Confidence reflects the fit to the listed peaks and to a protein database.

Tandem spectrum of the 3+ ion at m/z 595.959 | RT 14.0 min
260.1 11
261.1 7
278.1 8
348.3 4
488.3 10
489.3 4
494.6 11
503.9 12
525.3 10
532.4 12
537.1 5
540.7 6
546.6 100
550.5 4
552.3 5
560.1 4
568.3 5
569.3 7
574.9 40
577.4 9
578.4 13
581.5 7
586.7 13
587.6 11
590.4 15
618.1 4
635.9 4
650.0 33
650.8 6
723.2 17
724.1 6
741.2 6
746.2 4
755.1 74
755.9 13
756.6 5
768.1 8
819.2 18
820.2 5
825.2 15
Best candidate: HNMKVLPGM[Oxidation]HHPIQM
Confidence in the match: 0.95
Other possibilities: none
Mods: oxidation on M9 | Formula: C77H124N24O19S3 | Explained intensity: 61% | Backbone bonds with an ion: 7 of 14 | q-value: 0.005 | Source protein: CUGBP Elav-like family member 1 (CELF1, Q92879) | Precursor neutral mass: 1784.855 Da | Peptide ends: one end was not made by the enzyme | Order not shown by the fragments: M3-L6, P7-H10, P12-I13
Explained peaks:
- y2, 278.1
- y4, 488.3
- y9++, 532.4
- y13++, 768.1
- y14++, 825.2
- b6, 723.2
- b10++, 581.5
- b11++, 650.0
- b13++, 755.1
- b14++, 819.2
- b14+++, 546.6
- y2-H2O, 260.1
- b9-H2O++ or b13+++, 503.9
- y4 isotope, 489.3
- b6 isotope, 724.1

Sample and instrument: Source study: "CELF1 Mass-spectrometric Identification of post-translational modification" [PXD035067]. Taxon: Homo sapiens. Sample details: strain: MCF-10A; material: cells, GFP-CELF1 immunoprecipitate gel band; genotype: overexpression of GFP-tagged wild-type CELF1; extract: chymotrypsin digest. The proteins underwent chymotrypsin digestion. Mass spectrometer Orbitrap Fusion Lumos, fragmentation CID. Fragments were measured at unit resolution, so match them within 0.5 m/z.